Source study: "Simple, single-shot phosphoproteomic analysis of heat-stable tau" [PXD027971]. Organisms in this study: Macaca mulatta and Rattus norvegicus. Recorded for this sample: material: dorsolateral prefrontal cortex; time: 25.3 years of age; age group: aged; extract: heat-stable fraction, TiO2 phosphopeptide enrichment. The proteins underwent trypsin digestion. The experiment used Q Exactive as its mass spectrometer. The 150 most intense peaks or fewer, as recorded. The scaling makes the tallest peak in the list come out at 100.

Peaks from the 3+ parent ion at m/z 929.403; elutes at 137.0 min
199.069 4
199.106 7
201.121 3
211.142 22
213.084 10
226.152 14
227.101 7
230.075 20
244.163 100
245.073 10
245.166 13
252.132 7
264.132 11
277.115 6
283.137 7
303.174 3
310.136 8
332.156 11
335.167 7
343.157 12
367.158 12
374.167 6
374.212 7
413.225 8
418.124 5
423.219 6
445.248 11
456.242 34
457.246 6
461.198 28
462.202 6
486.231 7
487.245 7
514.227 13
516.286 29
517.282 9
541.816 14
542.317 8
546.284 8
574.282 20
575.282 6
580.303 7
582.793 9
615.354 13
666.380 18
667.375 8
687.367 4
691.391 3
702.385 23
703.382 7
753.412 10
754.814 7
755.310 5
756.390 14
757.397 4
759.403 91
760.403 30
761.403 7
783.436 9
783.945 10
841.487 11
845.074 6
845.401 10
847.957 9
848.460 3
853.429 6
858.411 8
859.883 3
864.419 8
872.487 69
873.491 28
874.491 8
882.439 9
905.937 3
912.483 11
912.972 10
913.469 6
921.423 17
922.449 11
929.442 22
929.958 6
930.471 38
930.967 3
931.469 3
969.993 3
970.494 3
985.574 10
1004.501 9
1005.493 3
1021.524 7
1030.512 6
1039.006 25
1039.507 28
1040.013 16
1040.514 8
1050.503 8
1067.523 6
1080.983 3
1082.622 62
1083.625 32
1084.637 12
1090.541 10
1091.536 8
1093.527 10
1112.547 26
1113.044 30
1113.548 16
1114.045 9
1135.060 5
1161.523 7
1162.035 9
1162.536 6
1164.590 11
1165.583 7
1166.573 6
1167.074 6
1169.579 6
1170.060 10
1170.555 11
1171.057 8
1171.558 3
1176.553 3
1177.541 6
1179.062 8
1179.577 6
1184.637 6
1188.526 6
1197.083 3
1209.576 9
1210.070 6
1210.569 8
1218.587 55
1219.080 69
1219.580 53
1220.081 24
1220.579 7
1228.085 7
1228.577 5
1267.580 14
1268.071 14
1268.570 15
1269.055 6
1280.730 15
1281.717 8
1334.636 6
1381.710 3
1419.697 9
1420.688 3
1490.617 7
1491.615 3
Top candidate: GPPDFS(ph)S(ph)DEEREPTPILGSVAAAAGR (good, 90%)
Mods: phosphorylation on S6 and phosphorylation on S7; Elemental formula: C112H178N32O47P2; Bonds covered: 18 of 25; From protein: Thymopoietin (TMPO, F7HAU0); Protein positions: 61-86; Protein's organism: Macaca mulatta; Measured neutral mass: 2785.187 Da; Order taken from the database: G1-P3, R11-E12, P13-T14, A24-R26
Peak annotations:
- b3, 252.132
- y3, 303.174
- internal-PPD, 310.136
- b4, 367.158
- y4, 374.212
- y5, 445.248
- a5, 486.231
- b5, 514.227
- y6, 516.286
- y12^2, 541.816
- y12^2 isotope, 542.317
- y7, 615.354
- y8, 702.385
- y8 isotope, 703.382
- y9, 759.403
- y9 isotope, 760.403
- y9 2nd isotope, 761.403
- y16^2, 783.436
- y17^2, 847.957
- y17^2 isotope, 848.460
- y10, 872.487
- y10 isotope, 873.491
- y10 2nd isotope, 874.491
- y18^2, 912.483
- y19^2, 969.993
- y19^2 isotope, 970.494
- y11, 985.574
- y20-H3PO4^2, 1004.501
- y12, 1082.622
- y12 isotope, 1083.625
- y12 2nd isotope, 1084.637
- y22-H3PO4^2, 1161.523
- y22-H3PO4^2 isotope, 1162.035
- y22-H3PO4^2 2nd isotope, 1162.536
- y24-H3PO4^2, 1267.580
- y24-H3PO4^2 isotope, 1268.071
- y24-H3PO4^2 2nd isotope, 1268.570
- y14, 1280.730